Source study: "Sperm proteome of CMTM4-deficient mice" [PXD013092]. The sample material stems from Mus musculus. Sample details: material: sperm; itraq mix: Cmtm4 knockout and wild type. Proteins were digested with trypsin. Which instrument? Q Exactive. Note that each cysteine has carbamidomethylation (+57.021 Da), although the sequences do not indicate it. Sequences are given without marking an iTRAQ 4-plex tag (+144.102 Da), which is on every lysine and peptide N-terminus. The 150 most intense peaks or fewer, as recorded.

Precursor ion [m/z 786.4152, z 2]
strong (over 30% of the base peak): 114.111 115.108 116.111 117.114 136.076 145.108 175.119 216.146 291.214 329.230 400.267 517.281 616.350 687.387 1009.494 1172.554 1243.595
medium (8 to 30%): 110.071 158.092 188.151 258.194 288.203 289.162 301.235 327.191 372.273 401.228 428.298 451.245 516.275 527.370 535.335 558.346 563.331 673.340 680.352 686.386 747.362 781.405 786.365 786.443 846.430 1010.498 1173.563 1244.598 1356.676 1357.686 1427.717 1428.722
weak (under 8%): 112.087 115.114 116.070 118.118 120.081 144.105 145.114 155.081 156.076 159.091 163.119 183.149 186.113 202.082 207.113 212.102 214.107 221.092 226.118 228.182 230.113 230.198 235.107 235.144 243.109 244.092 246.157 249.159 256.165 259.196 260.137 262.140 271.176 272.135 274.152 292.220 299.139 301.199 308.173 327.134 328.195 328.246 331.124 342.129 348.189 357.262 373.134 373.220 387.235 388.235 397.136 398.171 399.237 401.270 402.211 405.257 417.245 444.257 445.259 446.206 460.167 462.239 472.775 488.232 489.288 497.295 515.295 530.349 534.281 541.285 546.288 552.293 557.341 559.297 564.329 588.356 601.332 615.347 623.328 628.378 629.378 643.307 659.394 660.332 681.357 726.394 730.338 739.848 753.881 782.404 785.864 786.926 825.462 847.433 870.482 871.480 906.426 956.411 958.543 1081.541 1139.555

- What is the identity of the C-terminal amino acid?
  That is arginine (R).

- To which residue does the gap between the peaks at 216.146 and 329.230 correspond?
  A difference of 113.084 is observed; it matches leucine or isoleucine (L/I), residue mass 113.084.

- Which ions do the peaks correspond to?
  175.12 y1 | 288.20 y2 | 417.25 y3 | 546.29 y4 | 660.33 y5 | 747.36 y6 | 846.43 y7 | 1009.49 y8 | 1172.55 y9 | 1243.60 y10 | 1356.68 y11 | 216.15 b1 | 329.23 b2 | 400.27 b3 | 563.33 b4 | 726.39 b5 | 825.46 b6 | 158.09 y1-NH3 | 271.18 y2-NH3 | 399.24 y3-H2O | 643.31 y5-NH3 | 730.34 y6-NH3 | 188.15 a1 | 301.24 a2 | 372.27 a3 | 535.34 a4 | 202.08 internal-SN | 207.11 internal-AY-CO | 235.11 internal-AY | 244.09 internal-NE | 299.14 internal-YY-CO | 327.13 internal-YY | 331.12 internal-SNE | 348.19 internal-IAY | 373.13 internal-NEE | 398.17 internal-AYY | 460.17 internal-SNEE | 112.09 immonium R-NH3 | 136.08 immonium Y | 145.11 intact tag | 114.11 reporter | 115.11 reporter | 115.11 reporter | 116.11 reporter | 117.11 reporter | 118.12 reporter 13C | 401.27 b3 13C | 564.33 b4 13C | 847.43 y7 13C | 1010.50 y8 13C | 1173.56 y9 13C | 1244.60 y10 13C | 1357.69 y11 13C

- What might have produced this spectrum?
  AIAYYVSNEELR
Conf.: 0.99

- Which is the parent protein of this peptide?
  Elongation factor 1-gamma (Eef1g, Q9D8N0), residues 74 to 85.

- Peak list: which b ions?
  b1, b2, b3, b4, b5 and b6.

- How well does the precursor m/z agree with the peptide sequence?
  Calculation gives m/z 786.4129, hence an error of +2.9 ppm.

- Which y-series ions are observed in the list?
  y1, y2, y3, y4, y5, y6, y7, y8, y9, y10 and y11.